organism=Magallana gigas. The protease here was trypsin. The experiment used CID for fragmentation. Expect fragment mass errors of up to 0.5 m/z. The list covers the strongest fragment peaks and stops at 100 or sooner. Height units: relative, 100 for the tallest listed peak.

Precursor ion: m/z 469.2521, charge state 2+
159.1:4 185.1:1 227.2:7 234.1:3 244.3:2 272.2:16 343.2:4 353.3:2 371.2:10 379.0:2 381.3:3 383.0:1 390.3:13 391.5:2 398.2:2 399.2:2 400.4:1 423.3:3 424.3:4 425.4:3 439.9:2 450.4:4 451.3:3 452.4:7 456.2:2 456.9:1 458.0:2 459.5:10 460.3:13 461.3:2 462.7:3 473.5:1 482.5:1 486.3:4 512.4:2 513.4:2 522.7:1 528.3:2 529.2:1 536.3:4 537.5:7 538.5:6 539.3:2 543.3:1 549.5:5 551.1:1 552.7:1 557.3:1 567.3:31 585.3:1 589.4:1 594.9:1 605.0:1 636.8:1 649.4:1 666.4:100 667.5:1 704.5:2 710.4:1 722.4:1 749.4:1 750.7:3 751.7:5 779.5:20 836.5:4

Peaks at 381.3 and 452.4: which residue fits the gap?
The residue mass of alanine (A) is 71.0, which matches the gap of 71.1.

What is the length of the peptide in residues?
9 amino acid residues.

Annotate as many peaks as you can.
* 234.1 = y2 +SK
* 381.3 = y3 +F
* 452.4 = y4 +A
* 567.3 = y5 +D
* 666.4 = y6 +V
* 779.5 = y7 +I
* 390.3 = y7²⁺
* 836.5 = y8 +G
* 159.1 = b2 +TG
* 272.2 = b3 +I
* 371.2 = b4 +V
* 486.3 = b5 +D
* 460.3 = precursor-H2O²⁺
* 667.5 = y6 M+1

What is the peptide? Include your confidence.
TGIVDAFSK
Estimated probability: 99%